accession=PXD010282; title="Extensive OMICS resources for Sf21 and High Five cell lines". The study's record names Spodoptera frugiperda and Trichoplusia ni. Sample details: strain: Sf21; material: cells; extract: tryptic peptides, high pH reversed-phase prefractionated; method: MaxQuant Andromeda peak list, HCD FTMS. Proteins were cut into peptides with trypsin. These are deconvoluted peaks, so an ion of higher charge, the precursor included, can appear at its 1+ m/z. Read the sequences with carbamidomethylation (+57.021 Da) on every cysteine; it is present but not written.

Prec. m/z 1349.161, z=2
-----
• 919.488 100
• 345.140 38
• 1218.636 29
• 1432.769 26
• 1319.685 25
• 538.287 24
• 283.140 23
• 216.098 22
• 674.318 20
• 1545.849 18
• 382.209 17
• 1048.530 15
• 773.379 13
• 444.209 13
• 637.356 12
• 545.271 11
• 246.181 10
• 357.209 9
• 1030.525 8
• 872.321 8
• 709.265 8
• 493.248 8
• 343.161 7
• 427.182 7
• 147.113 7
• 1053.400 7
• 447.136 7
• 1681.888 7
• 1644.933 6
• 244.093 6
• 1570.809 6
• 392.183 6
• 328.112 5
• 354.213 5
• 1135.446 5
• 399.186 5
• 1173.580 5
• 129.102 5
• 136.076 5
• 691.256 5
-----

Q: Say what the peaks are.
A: 129.102 y1-H2O+, 136.076 imm Y, 147.113 y1+, 216.098 b2+, 244.093 internal NE, 246.181 y2+, 283.140 internal PGQ, 328.112 b3-NH3+, 343.161 internal NEV, 345.140 b3+, 382.209 internal PGQV, 392.183 internal VYE, 427.182 b4-NH3+, 444.209 b4+, 447.136 internal TDDD, 538.287 y4+, 545.271 internal PGQVY, 637.356 y5+, 674.318 internal PGQVYE, 872.321 b8-H2O+, 919.488 y8+, 1030.525 y9-H2O+, 1048.530 y9+, 1053.400 b9+, 1135.446 b10-NH3+, 1218.636 y11+, 1319.685 y12+, 1432.769 y13+, 1545.849 y14+, 1644.933 y15+

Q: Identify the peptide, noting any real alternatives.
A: TNEVTDDDYVILTGLEPGQVYEVK, probability 0.99

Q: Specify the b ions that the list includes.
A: b2, b3, b4 and b9.

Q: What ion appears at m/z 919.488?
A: What appears at m/z 919.488 is y8+, namely the last 8 residues (PGQVYEVK), charge 1+.